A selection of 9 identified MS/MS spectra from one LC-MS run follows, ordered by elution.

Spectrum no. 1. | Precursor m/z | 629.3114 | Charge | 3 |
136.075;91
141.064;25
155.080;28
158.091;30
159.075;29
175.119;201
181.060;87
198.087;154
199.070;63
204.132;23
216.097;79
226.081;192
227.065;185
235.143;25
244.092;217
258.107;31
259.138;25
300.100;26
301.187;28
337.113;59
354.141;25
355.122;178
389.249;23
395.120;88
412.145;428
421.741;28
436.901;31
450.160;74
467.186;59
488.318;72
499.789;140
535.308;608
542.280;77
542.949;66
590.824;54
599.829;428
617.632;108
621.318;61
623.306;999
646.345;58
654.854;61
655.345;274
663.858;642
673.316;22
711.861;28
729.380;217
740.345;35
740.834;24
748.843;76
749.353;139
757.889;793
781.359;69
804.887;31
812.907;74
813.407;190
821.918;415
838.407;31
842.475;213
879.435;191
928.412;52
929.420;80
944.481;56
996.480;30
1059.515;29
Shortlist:
1. QDQGMQEARPQEVLTR	99%
Calculated monoisotopic mass: 1884.9112 Da
Cleavages seen: 12 of 15
Order not fixed by the main ion series: P10-E12, L14-T15
Peak assignments:
* 158.091 = y1-NH3
* 175.119 = y1
* 216.097 = a2
* 226.081 = b2-H2O
* 227.065 = b2-NH3
* 244.092 = b2
* 258.107 = int. QE
* 259.138 = y2-NH3
* 354.141 = b3-H2O
* 355.122 = b3-NH3
* 389.249 = y3
* 412.145 = b4-NH3
* 421.741 = y7++
* 488.318 = y4
* 499.789 = y8++
* 535.308 = y9++
* 590.824 = y10-H2O++
* 599.829 = y10++
* 623.306 = parent-H2O+++
* 654.854 = y11-H2O++
* 655.345 = y11-NH3++
* 663.858 = y11++
* 729.380 = y12++
* 740.834 = b13-NH3++
* 757.889 = y13++
* 812.907 = y14-H2O++
* 813.407 = y14-NH3++
* 821.918 = y14++
* 842.475 = y7
* 879.435 = y15++

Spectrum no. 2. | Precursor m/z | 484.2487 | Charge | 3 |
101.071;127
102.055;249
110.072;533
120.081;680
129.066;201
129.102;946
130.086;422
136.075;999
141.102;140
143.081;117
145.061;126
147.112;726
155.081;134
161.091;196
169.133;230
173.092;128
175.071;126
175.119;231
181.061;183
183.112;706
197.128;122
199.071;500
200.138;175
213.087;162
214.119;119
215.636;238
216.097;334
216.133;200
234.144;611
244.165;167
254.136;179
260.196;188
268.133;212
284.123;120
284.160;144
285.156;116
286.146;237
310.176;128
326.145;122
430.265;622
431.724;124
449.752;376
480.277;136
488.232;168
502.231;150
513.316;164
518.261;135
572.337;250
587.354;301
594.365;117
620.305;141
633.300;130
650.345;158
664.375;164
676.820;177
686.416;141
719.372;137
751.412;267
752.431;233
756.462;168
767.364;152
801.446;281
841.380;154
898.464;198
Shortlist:
1. QVSTHFTGYPVSK	98%
Calculated monoisotopic mass: 1449.7252 Da
Cleavages seen: 6 of 12
Order not fixed by the main ion series: Q1-T4, F6-T7, G8-Y9, P10-V11
Peak assignments:
* 101.071 = a1
* 110.072 = immonium H
* 120.081 = immonium F
* 129.102 = y1-H2O
* 130.086 = y1-NH3
* 136.075 = immonium Y
* 147.112 = y1
* 169.133 = int. PV-CO
* 197.128 = int. PV
* 200.138 = a2
* 215.636 = y4++
* 216.133 = y2-H2O
* 234.144 = y2
* 268.133 = b5-H2O++
* 284.160 = int. PVS
* 326.145 = int. STH
* 430.265 = y4
* 502.231 = b9-H2O++
* 518.261 = y9++
* 650.345 = y6
* 841.380 = b8-NH3
* 898.464 = y8

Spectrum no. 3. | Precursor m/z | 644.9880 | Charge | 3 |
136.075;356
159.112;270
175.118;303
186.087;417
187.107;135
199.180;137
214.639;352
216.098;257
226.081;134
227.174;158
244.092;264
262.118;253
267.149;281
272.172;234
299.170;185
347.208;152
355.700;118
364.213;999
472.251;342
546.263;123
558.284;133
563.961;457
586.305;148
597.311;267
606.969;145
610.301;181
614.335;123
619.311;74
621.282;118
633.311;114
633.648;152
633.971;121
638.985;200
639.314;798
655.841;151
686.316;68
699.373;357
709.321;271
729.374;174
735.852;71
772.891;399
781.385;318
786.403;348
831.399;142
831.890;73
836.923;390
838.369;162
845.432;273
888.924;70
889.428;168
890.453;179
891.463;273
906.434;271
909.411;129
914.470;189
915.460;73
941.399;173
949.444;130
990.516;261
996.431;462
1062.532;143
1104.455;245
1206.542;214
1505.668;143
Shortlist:
1. NEQSFRVESELGERPR	99%
Calculated monoisotopic mass: 1931.9450 Da
Cleavages seen: 9 of 15
Order not fixed by the main ion series: Q3-R6, V7-E8, S9-E10, G12-E13
Peak assignments:
* 175.118 = y1
* 214.639 = y3++
* 216.098 = a2
* 226.081 = b2-H2O
* 244.092 = b2
* 272.172 = y2
* 355.700 = y6-NH3++
* 364.213 = y6++
* 472.251 = y8++
* 563.961 = y14+++
* 586.305 = y10++
* 597.311 = y5-NH3
* 606.969 = y15+++
* 614.335 = y5
* 638.985 = parent-H2O+++
* 639.314 = parent-NH3+++
* 655.841 = y11-NH3++
* 729.374 = y12-NH3++
* 772.891 = y13-NH3++
* 831.399 = b14++
* 836.923 = y14-NH3++
* 845.432 = y14++
* 1206.542 = b10
* 1505.668 = b13

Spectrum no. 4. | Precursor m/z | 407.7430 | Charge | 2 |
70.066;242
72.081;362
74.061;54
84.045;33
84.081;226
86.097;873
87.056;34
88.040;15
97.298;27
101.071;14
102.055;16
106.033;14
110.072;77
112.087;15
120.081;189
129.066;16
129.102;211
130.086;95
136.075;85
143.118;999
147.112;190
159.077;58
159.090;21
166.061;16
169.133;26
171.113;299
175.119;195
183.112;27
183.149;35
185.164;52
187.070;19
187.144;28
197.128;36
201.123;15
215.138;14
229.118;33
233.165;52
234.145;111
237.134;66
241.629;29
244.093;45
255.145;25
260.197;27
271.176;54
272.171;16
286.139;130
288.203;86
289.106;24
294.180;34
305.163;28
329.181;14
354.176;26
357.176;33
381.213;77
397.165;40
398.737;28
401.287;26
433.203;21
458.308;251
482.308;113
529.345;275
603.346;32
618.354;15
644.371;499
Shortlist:
1. GLDAGLIR	99%
Calculated monoisotopic mass: 813.4709 Da
Cleavages seen: 6 of 7
Order not fixed by the main ion series: G1-L2
Peak assignments:
* 86.097 = immonium L/I
* 88.040 = immonium D
* 101.071 = int. AG-CO
* 112.087 = immonium R-NH3
* 129.066 = int. AG
* 143.118 = a2
* 159.077 = int. DA-CO
* 171.113 = b2
* 175.119 = y1
* 187.070 = int. DA
* 201.123 = int. LD-CO
* 229.118 = int. LD
* 244.093 = int. DAG
* 271.176 = y2-NH3
* 286.139 = b3
* 288.203 = y2
* 329.181 = a4
* 357.176 = b4
* 398.737 = parent-H2O++
* 401.287 = y3
* 458.308 = y4
* 529.345 = y5
* 644.371 = y6

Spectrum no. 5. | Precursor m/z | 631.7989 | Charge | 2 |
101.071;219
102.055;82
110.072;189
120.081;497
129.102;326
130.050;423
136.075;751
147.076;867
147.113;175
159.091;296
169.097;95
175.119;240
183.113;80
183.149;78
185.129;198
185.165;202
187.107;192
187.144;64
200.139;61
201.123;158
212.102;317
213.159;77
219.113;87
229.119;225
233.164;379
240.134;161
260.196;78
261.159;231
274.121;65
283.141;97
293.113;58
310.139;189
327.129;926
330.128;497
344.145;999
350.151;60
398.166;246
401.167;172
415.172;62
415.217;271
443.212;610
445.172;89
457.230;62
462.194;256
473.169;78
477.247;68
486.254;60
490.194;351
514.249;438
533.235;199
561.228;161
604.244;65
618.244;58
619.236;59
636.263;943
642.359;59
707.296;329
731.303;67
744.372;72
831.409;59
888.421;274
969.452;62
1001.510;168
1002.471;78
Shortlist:
1. IDDVIAPNDYQ	99%
Calculated monoisotopic mass: 1261.5826 Da
Cleavages seen: 7 of 10
Order not fixed by the main ion series: I1-D2, P7-D9
Peak assignments:
* 101.071 = immonium Q
* 130.050 = y1-NH3
* 136.075 = immonium Y
* 147.076 = y1
* 201.123 = a2
* 229.119 = b2
* 283.141 = int. APN
* 293.113 = y2-NH3
* 310.139 = y2
* 327.129 = int. PND
* 330.128 = int. DDV
* 344.145 = b3
* 398.166 = int. APND
* 415.217 = a4
* 443.212 = b4
* 490.194 = int. PNDY
* 618.244 = y5-H2O
* 619.236 = y5-NH3
* 636.263 = y5
* 707.296 = y6

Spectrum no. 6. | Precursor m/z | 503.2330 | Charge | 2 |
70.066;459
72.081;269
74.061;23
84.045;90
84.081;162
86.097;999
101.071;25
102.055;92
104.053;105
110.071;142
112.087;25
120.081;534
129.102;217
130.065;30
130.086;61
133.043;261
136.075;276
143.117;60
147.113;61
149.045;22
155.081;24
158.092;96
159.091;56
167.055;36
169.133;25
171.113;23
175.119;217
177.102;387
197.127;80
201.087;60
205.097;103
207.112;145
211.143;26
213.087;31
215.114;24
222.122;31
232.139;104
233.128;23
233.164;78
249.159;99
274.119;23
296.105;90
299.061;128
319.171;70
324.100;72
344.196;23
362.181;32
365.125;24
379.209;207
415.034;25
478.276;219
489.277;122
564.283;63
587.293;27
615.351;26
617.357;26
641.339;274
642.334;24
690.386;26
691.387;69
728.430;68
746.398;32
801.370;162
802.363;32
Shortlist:
1. GFC[Carbamidomethyl]YVFGR	99%
Calculated monoisotopic mass: 1004.4538 Da
Cleavages seen: 6 of 7
Order not fixed by the main ion series: G1-F2
Peak assignments:
* 72.081 = immonium V
* 112.087 = immonium R-NH3
* 120.081 = immonium F
* 133.043 = immonium C(cam)
* 136.075 = immonium Y
* 158.092 = y1-NH3
* 175.119 = y1
* 177.102 = a2
* 205.097 = b2
* 215.114 = y2-NH3
* 232.139 = y2
* 362.181 = y3-NH3
* 365.125 = b3
* 379.209 = y3
* 478.276 = y4
* 641.339 = y5
* 801.370 = y6

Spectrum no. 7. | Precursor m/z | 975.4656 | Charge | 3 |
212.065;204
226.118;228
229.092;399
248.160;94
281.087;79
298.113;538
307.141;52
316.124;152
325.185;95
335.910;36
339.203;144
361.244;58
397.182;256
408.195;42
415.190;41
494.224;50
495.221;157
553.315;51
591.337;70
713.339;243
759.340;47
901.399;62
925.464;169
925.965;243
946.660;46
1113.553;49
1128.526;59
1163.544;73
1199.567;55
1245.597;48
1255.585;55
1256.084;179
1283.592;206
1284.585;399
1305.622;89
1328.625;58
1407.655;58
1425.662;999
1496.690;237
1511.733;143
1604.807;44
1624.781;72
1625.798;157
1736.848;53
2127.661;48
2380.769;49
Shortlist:
1. NNSVLAALEDQC[Carbamidomethyl]LAPGGSDEKFLSTC[Carbamidomethyl]K	90%
Calculated monoisotopic mass: 2923.3692 Da
Cleavages seen: 10 of 26
Order not fixed by the main ion series: L5-A6, A7-L13, G16-L23, C26-K27
Peak assignments:
* 212.065 = b2-NH3
* 226.118 = int. APG
* 229.092 = b2
* 298.113 = b3-H2O
* 307.141 = y2
* 316.124 = b3
* 339.203 = int. LAPG
* 397.182 = b4-H2O
* 408.195 = y3
* 415.190 = b4
* 495.221 = y4
* 713.339 = y13++
* 1163.544 = y21++
* 1255.585 = y23++
* 1328.625 = y12
* 1407.655 = y13-H2O
* 1425.662 = y13
* 1496.690 = y14
Probably mixed in: VPQLNIGDEYDITELTK, charge 2, m/z 974.50; its peaks: y2 248.160, b3 325.185, y3 361.244, y5 591.337, y11 1283.592

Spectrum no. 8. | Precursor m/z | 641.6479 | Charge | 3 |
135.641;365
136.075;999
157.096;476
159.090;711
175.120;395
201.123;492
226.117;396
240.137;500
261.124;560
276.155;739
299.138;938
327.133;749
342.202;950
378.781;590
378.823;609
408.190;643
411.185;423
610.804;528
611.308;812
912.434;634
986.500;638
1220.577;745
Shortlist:
1. VGSSVSWPHFSFTLDEK	90%
Calculated monoisotopic mass: 1921.9210 Da
Cleavages seen: 5 of 16
Order not fixed by the main ion series: S3-W7, P8-H9, F10-D15, E16-K17
Peak assignments:
* 157.096 = b2
* 159.090 = immonium W
* 226.117 = b3-H2O
* 276.155 = y2
* 610.804 = y10++
* 912.434 = y16++
* 986.500 = y8
* 1220.577 = y10

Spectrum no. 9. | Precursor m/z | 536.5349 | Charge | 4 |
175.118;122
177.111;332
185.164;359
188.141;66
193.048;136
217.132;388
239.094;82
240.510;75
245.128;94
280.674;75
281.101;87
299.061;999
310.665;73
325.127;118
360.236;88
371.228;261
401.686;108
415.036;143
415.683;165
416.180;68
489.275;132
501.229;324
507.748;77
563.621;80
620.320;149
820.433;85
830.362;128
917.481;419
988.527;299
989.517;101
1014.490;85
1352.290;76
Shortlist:
1. VLPFWFDHIAPSIMEGKR	90%
Calculated monoisotopic mass: 2142.1085 Da
Cleavages seen: 7 of 17
Order not fixed by the main ion series: V1-I9, S12-I13, G16-K17
Peak assignments:
* 175.118 = y1
* 185.164 = a2
* 310.665 = y5++
* 360.236 = y3
* 489.275 = y4
* 620.320 = y5
* 820.433 = y7
* 830.362 = int. PFWFDH
* 917.481 = y8
* 988.527 = y9

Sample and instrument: Sample source (organism): Toxoplasma gondii GT1. RON4 immunoprecipitate run into SDS-PAGE gel, in-gel trypsin digestion, nanoLC (Easy nLC 1000, C18) on Q Exactive Plus Orbitrap. Digestion: trypsin. Note that the instrument was Q Exactive Plus.